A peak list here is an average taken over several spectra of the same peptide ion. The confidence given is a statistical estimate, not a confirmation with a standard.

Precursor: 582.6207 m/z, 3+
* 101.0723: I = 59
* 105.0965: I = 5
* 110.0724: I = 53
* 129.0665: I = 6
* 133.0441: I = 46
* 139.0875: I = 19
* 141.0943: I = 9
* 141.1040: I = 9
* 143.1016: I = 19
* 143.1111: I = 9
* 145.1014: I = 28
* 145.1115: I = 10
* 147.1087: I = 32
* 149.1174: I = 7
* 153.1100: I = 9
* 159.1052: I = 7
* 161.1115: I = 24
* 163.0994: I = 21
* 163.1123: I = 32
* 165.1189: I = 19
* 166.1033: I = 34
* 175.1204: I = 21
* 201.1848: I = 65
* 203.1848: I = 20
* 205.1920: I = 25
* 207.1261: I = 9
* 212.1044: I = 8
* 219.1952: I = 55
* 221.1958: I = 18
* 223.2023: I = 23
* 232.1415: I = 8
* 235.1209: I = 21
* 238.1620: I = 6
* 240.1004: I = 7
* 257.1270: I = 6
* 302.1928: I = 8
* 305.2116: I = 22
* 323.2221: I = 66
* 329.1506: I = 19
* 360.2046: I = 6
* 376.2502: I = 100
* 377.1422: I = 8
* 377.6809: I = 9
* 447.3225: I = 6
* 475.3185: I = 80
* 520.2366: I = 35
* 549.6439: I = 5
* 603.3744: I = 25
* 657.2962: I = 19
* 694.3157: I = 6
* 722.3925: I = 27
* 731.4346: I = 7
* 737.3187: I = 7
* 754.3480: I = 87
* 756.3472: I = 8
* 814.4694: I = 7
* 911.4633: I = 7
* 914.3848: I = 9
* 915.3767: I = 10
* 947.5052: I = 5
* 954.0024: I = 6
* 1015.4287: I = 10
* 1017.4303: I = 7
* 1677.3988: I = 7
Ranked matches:
1. (itraq8)-AVQQTC(cam)PHC(cam)QGR, probability 99%
Explained intensity: 47%
Bonds covered: 11 of 11
From protein: Chaperone protein DnaJ (dnaJ, P08622)
Peak assignments: 376.2502 b1, 754.3480 y6, 475.3185 b2, 101.0723 imm(Q), 110.0724 imm(H), 133.0441 imm(C(cam)), 520.2366 y4, 603.3744 b3, 305.2116 whole tag, 175.1204 y1, 329.1506 y5++, 657.2962 y5, 915.3767 y7 M+1, 1015.4287 y8, 914.3848 y7, 377.6809 y6++, 232.1415 y2, 731.4346 b4, 814.4694 b5-H2O, 737.3187 y6-NH3, 447.3225 a2, 360.2046 y3

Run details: The sample analysed here came from Escherichia coli. The experiment used HCD for fragmentation.